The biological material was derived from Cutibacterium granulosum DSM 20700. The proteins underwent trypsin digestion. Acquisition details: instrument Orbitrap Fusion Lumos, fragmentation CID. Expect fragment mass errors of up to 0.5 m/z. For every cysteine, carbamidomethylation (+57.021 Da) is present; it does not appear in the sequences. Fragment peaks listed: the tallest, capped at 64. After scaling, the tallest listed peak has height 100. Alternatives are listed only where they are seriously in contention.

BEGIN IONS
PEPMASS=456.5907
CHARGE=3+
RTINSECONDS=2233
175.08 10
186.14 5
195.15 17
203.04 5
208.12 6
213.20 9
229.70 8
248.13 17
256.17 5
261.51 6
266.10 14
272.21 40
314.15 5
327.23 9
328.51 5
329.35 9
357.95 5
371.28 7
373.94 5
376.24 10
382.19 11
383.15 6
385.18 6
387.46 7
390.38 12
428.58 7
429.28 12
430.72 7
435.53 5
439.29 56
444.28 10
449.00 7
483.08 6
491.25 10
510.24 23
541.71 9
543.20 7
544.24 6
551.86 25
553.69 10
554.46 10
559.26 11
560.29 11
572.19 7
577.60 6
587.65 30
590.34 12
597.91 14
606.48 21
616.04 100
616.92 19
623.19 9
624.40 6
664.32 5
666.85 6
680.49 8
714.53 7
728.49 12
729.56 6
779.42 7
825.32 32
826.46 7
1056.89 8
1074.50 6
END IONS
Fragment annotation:
175.08 → y1 +R
444.28 → y3 +LR
272.21 → y4++ +V
551.86 → y9++
587.65 → y10++ +A
616.04 → y11++ +G
195.15 → b2 +HG
266.10 → b3 +A
510.24 → b5 +PF
623.19 → b6 +L
825.32 → b8 +SD
314.15 → y2-NH3
248.13 → b3-H2O
826.46 → b8 13C
Top candidate: HGAPFLSDVLRR, very strong
Chemical formula: C61H98N20O16; Mass error: +2.4 ppm; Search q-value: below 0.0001; Neutral mass: 1366.750 Da